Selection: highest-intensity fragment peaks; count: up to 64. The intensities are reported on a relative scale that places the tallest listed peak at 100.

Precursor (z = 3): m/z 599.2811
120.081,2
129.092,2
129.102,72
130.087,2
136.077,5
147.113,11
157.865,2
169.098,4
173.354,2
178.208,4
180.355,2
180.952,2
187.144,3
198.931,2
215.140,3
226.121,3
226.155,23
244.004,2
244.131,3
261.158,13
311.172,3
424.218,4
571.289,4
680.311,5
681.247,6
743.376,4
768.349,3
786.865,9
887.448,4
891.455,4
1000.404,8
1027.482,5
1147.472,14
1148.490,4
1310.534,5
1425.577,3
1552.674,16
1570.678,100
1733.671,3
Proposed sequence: PKPDDTDHFTAFYNK 0.99
Molecular formula: C82H114N20O26 | Precursor error: +0.1 ppm | Backbone bonds with an ion: 7 of 14 | From protein: Uncharacterized protein LOC113493908 (LOC113493908, A0A7E5VHR1) | Position in protein: 532-546 | Species: Trichoplusia ni | Precursor neutral mass: 1794.821 Da | Order not shown by the fragments: P1-K2, P3-D7, H8-F9, T10-A11
Peak identities: 147.113: y1, 261.158: y2, 424.218: y3, 571.289: y4, 743.376: y6, 1027.482: y8, 1570.678: y13, 226.155: b2, 768.349: b13++, 129.102: y1-H2O, 130.087: y1-NH3, 244.131: y2-NH3, 1552.674: y13-H2O, 681.247: PDDTDH internal, 120.081: F immonium, 136.077: Y immonium

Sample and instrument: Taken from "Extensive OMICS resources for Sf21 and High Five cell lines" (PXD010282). The study covers Spodoptera frugiperda and Trichoplusia ni. The sample: strain: High Five; material: cells; extract: tryptic peptides, high pH reversed-phase prefractionated; method: MaxQuant Andromeda peak list, HCD FTMS. Protein cleavage by trypsin. Peaks come from MaxQuant's processed lists, in which most multiply charged fragments are given as 1+.